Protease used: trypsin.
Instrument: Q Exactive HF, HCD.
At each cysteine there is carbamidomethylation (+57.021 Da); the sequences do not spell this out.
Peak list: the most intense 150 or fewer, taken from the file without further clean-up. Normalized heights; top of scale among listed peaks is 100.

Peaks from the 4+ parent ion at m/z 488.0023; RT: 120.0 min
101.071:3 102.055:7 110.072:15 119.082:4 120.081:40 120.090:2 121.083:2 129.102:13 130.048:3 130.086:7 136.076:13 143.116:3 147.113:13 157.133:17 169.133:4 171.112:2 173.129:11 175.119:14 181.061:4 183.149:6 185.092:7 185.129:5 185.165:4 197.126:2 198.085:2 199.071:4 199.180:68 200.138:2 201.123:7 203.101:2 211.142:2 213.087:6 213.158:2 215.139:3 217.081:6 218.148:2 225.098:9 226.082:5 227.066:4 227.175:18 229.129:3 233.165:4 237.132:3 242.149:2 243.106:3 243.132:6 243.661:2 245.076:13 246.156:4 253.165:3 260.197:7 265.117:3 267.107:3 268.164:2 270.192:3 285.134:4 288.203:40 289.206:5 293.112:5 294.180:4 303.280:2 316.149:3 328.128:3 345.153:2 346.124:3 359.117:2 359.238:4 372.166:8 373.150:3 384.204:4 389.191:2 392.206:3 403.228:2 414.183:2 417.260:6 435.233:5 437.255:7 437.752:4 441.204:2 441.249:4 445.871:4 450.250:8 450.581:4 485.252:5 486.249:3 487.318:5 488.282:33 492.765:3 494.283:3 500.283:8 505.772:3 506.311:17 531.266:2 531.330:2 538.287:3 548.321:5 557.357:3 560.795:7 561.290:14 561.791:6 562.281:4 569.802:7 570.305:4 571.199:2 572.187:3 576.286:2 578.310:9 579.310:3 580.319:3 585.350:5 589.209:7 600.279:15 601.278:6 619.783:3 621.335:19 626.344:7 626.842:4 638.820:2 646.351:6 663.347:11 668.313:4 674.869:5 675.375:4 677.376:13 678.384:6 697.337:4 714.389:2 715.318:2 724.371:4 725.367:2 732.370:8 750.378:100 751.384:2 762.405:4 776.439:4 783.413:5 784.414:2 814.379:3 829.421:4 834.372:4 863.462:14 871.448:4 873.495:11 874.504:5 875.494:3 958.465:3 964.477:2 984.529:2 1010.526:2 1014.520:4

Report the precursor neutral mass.
Result 1947.980 Da; calc: (m/z − 1.00728) × 4.

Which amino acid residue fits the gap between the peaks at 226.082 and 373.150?
The residue matching the gap of 147.068 is phenylalanine (F), residue mass 147.068.

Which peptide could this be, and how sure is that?
  [Gln->pyro-Glu]-QNFIDPLQNLHDKDLR (confidence 0.99)

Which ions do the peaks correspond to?
m/z 175.12: y1
m/z 288.20: y2
m/z 403.23: y3
m/z 531.33: y4
m/z 646.35: y5
m/z 783.41: y6
m/z 392.21: y6^2
m/z 1010.53: y8
m/z 505.77: y8^2
m/z 569.80: y9^2
m/z 626.34: y10^2
m/z 674.87: y11^2
m/z 450.25: y11^3
m/z 226.08: b2
m/z 373.15: b3
m/z 270.19: y2-H2O
m/z 560.80: y9-H2O^2
m/z 561.29: y9-NH3^2
m/z 198.09: a2
m/z 345.15: a3
m/z 101.07: imm. Q
m/z 110.07: imm. H
m/z 120.08: imm. F
m/z 121.08: imm. F isotope
m/z 289.21: y2 isotope
m/z 450.58: y11^3 isotope
m/z 561.79: y9-NH3^2 isotope
m/z 570.31: y9^2 isotope
m/z 626.84: y10^2 isotope
m/z 675.38: y11^2 isotope
m/z 784.41: y6 isotope

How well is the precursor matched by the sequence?
By calculation the m/z is 488.0023, which means an error of -0.1 ppm.

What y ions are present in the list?
y1, y2, y3, y4, y5, y6, y8, y9, y10 and y11.

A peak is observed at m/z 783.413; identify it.
At m/z 783.413 the ion is y6, which denotes the last 6 residues (HDKDLR), charge 1+.

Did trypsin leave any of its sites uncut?
Total missed: 1 (after K13).